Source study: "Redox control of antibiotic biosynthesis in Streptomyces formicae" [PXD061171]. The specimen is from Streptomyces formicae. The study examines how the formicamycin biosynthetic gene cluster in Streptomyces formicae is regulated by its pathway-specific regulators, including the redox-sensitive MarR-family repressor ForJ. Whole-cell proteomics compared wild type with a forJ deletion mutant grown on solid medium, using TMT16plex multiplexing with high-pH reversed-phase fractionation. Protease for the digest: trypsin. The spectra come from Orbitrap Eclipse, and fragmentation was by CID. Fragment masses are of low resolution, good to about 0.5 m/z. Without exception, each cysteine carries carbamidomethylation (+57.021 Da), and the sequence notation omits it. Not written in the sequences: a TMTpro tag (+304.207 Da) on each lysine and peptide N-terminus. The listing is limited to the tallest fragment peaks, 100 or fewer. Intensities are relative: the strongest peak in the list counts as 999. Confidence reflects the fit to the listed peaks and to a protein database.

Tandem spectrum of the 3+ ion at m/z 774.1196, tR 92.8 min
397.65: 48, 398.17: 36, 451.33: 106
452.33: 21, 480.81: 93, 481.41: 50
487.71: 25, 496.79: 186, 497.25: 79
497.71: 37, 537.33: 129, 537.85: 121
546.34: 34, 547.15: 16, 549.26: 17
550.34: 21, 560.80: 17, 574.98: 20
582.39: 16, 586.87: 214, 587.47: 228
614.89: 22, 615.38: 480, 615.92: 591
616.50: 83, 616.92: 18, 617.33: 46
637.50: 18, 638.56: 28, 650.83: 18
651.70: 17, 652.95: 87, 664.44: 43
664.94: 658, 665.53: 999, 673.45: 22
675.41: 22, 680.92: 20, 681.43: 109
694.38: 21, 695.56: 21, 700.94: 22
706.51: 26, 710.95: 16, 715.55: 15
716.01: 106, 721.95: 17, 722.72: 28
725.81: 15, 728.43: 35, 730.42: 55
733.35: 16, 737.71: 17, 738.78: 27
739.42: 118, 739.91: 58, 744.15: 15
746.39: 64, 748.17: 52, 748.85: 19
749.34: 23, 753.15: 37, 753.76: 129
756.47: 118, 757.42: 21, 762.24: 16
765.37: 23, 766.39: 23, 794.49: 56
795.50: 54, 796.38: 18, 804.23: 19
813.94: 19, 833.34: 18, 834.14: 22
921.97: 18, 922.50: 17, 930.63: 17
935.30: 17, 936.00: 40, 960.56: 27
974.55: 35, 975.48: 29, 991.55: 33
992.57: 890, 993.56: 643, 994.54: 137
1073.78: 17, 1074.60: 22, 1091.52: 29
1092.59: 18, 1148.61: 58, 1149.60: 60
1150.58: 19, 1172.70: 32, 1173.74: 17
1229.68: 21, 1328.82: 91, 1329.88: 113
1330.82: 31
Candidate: DLAGTVVLVGVPTPDMK
Probability correct: 99%
Other contenders: none
Theoretical neutral mass: 2319.3369 Da | Explained intensity: 45% | Bonds covered: 8 of 16 | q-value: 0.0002 | Protein: Formaldehyde dehydrogenase MscR, NAD/mycothiol-dependent / S-nitrosomycothiol reductase MscR (KY5_7790, A0A291QMM6) | Observed mass: 2319.337 Da
Peaks accounted for:
451.33 → y1+
452.33 → y1+ M+1
480.81 → b7++
496.79 → y6++
537.33 → b8++
574.98 → y8++
586.87 → b9++
615.38 → b10++
664.94 → b11++
730.42 → y11++
794.49 → y4+
960.56 → b7+
974.55 → y6-H2O+
992.57 → y6+
993.56 → y6+ M+1
1074.60 → y7-NH3+
1091.52 → y7+
1092.59 → y7+ M+1
1148.61 → y8+
1172.70 → b9+
1173.74 → b9+ M+1
1328.82 → b11+